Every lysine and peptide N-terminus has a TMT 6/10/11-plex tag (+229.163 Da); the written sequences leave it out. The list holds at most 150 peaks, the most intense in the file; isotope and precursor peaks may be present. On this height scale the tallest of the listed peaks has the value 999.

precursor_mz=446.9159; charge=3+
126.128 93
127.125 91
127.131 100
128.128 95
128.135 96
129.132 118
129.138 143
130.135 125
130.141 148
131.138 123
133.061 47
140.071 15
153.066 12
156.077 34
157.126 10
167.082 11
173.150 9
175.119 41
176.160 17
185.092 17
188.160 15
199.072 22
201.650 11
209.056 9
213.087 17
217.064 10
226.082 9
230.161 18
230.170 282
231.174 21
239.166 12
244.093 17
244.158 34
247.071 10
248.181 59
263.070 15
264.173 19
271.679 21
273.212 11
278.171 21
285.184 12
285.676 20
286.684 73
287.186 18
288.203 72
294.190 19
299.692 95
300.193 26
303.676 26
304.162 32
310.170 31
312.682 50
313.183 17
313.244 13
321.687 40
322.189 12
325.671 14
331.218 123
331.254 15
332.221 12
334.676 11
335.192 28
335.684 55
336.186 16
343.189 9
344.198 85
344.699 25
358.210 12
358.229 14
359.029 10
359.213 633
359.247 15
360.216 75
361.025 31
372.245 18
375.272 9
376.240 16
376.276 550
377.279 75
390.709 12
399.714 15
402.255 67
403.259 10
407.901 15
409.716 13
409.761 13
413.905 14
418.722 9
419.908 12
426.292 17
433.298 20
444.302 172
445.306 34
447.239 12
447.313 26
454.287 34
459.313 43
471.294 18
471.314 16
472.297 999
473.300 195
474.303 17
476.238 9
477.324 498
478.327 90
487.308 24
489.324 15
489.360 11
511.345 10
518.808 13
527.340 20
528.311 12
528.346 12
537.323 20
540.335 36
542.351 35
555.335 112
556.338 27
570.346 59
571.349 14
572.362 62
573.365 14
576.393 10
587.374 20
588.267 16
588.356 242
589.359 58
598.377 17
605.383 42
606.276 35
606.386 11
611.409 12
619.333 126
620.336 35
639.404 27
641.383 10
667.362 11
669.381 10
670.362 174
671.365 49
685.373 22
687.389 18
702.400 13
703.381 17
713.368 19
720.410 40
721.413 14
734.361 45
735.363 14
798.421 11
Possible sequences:
#1 ELM[+15.9949]DQTK (prob. 50%)
#2 EIM[+15.9949]DQTK (prob. 50%)
These differ only by I and L, which have the same mass.
Annotation, assuming the first: 126.128 -> reporter ion, 127.125 -> reporter ion, 127.131 -> reporter ion, 128.128 -> reporter ion, 128.135 -> reporter ion, 129.132 -> reporter ion, 129.138 -> reporter ion, 130.135 -> reporter ion, 130.141 -> reporter ion, 131.138 -> reporter ion, 230.161 -> y2-18^2, 230.170 -> intact tag, 231.174 -> intact tag isotope, 239.166 -> y2^2, 244.093 -> DQ internal, 263.070 -> M[+15.9949]D internal, 294.190 -> y3-18^2, 331.218 -> a1, 332.221 -> a1 isotope, 359.213 -> b1, 359.247 -> y1-17, 360.216 -> b1 isotope, 376.276 -> y1, 377.279 -> y1 isotope, 444.302 -> a2, 445.306 -> a2 isotope, 454.287 -> b2-18, 459.313 -> y2-18, 472.297 -> b2, 473.300 -> b2 isotope, 474.303 -> b2 2nd isotope, 477.324 -> y2, 478.327 -> y2 isotope, 555.335 -> b3-64, 556.338 -> b3-64 isotope, 587.374 -> y3-18, 588.356 -> y3-17, 589.359 -> y3-17 isotope, 605.383 -> y3, 606.386 -> y3 isotope, 619.333 -> b3, 620.336 -> b3 isotope, 670.362 -> b4-64, 671.365 -> b4-64 isotope, 702.400 -> y4-18, 703.381 -> y4-17, 720.410 -> y4, 721.413 -> y4 isotope, 734.361 -> b4, 735.363 -> b4 isotope, 798.421 -> b5-64

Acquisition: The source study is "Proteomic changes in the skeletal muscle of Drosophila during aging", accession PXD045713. Origin (species): Drosophila melanogaster. Recorded for this sample: run type: fraction series; strain: w1118; material: thorax (skeletal muscle), male; mixed conditions: age 1 week and 8 weeks; fraction: 11. The proteins had been digested by trypsin. Fragmentation was carried out by HCD, with Orbitrap Fusion as the instrument.